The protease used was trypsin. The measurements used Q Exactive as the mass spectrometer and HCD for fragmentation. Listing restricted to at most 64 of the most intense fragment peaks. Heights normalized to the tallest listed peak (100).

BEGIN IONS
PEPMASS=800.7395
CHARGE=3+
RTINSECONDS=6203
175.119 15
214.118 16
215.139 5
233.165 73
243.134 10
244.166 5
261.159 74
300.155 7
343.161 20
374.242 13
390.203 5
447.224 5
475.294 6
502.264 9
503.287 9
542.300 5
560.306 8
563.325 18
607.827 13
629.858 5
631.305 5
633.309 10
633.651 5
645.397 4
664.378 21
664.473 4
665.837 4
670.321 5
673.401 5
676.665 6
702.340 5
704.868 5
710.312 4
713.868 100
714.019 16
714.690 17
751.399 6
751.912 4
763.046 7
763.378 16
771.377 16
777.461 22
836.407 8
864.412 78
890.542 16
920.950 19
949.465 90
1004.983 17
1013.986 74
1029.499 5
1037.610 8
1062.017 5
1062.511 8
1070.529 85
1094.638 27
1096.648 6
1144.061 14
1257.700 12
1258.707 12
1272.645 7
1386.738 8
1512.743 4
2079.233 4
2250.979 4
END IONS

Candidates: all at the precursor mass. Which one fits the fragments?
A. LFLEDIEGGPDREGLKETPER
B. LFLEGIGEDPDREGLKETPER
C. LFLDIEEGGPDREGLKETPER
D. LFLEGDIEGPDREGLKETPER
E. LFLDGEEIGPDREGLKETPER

Select B (LFLEGIGEDPDREGLKETPER).

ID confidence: 0.99
What each peak is: y1 (175.119), int(LE-CO) (215.139), a2 (233.165), int(LE) (243.134), b2 (261.159), int(LEG) (300.155), b3 (374.242), int(FLE) (390.203), int(FLEG) (447.224), a4 (475.294), y4 (502.264), b4 (503.287), b5-H2O (542.300), b5 (560.306), y10++ (607.827), y5 (631.305), y12-H2O++ (704.868), y12++ (713.868), y19+++ (714.019), y20+++ (763.046), y20+++ M+1 (763.378), y13++ (771.377), y15++ (864.412), y16++ (920.950), y17++ (949.465), y18-H2O++ (1004.983), y18++ (1013.986), y19-NH3++ (1062.017), y19-NH3++ M+1 (1062.511), y19++ (1070.529), y20++ (1144.061)
Probable second peptide in the scan: VNEYGFLITPYRK (2+, m/z 800.43): b2 (214.118), b3 (343.161), y4 (563.325), y5 (664.378), b6 (710.312), y6 (777.461), y7 (890.542), y8 (1037.610), y9 (1094.638), y10 (1257.700), y11 (1386.738)